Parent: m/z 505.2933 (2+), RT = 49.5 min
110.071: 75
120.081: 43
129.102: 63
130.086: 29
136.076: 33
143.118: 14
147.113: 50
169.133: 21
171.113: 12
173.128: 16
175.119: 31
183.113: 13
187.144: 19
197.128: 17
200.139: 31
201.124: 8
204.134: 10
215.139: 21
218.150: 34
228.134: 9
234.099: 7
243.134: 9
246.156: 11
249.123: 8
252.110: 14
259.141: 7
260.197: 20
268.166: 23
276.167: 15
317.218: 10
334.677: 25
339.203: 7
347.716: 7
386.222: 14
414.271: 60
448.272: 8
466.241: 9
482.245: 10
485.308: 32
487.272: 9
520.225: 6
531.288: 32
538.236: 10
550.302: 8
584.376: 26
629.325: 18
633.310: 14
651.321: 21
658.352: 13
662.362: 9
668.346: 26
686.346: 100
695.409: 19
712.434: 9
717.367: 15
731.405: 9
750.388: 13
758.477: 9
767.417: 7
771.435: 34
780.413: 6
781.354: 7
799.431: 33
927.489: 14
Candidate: GGHNATIVLK - 99%
Elemental formula: C44H76N14O13 | Theoretical neutral mass: 1008.5716 Da | Intensity explained: 26% | Measured neutral mass: 1008.572 Da
Fragment assignments:
- 147.11: y1
- 260.20: y2
- 758.48: y7
- 448.27: y8++
- 252.11: b3
- 538.24: b6
- 651.32: b7
- 750.39: b8
- 129.10: y1-H2O
- 130.09: y1-NH3
- 234.10: b3-H2O
- 520.23: b6-H2O
- 633.31: b7-H2O
- 110.07: immonium H

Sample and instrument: Proteolytic enzyme: trypsin. Mass spectrometer: Orbitrap Exploris 480. Fragmentation method: HCD.